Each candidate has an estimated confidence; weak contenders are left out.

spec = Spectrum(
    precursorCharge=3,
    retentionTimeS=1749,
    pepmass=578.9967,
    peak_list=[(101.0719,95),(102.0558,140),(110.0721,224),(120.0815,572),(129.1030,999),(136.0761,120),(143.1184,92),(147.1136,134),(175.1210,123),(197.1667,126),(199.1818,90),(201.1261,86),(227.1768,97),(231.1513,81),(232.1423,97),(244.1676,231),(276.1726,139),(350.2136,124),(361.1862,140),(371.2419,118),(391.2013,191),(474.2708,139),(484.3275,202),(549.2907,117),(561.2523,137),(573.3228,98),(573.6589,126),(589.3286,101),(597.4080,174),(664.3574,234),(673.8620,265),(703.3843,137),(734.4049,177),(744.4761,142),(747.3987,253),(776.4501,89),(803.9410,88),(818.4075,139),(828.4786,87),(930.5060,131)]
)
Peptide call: KIFPGVFKDLSQMPK
Confidence: high, 99%
Calculated monoisotopic mass: 1733.9538 Da
Error: +8.3 ppm
Matched intensity: 50%
Bond coverage: 7 of 14
Measured neutral mass: 1733.968 Da
Interpreted peaks: 101.0719 is Q immonium, 120.0815 is F immonium, 129.1030 is y1-H2O, 147.1136 is y1, 244.1676 is y2, 371.2419 is b3-H2O, 391.2013 is int. FKD, 573.3228 is precursor-NH3+++, 573.6589 is precursor-NH3+++ isotope, 673.8620 is y12++, 703.3843 is y6, 747.3987 is y13++, 803.9410 is y14++, 818.4075 is y7

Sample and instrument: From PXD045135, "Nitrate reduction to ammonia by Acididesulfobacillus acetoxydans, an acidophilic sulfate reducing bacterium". Taxon: Acididesulfobacillus acetoxydans. Sample conditions: strain: DSM 29876; material: cells; medium: anoxic basal medium with glycerol and yeast extract; time: mid-exponential phase; treatment: nitrate as electron acceptor (20 mM nitrate). The protease here was trypsin. Instrument = Orbitrap Exploris 480; fragmentation = HCD.